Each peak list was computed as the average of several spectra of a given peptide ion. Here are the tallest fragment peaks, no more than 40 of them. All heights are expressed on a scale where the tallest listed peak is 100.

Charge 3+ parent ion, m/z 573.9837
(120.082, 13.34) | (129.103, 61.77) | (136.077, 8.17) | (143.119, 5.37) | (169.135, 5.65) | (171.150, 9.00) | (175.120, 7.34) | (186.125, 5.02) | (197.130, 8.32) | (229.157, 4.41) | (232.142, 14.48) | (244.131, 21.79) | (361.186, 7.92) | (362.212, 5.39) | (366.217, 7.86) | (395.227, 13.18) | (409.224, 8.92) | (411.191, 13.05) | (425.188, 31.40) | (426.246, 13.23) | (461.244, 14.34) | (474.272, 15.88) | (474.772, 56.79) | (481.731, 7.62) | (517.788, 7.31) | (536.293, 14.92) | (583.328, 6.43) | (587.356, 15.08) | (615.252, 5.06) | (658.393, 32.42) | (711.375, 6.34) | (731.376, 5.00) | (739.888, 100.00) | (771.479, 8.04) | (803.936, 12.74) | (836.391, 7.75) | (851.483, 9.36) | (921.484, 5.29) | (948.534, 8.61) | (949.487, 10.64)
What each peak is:
  175.120 y1 +R
  232.142 y2 +G
  361.186 y3 +E
  474.272 y4 +L
  587.356 y5 +L
  658.393 y6 +A
  771.479 y7 +L
  711.375 y13^2+
  739.888 y14^2+ +G
  803.936 y15^2+ +K
  536.293 y15^3+
  836.391 b8
  949.487 b9 +L
  731.376 y14-NH3^2+
  921.484 a9
  186.125 internal-KG
Likeliest peptide: LKGNTGENLLALLEGR and a sodium ion in place of a proton (+21.982 Da), position not fixed by the fragments (99%)
Protein match: Small ribosomal subunit protein uS4 (rpsD, P0A7V8); Location: 82-97

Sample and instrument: Sample origin: Escherichia coli. Fragment ions were generated by HCD.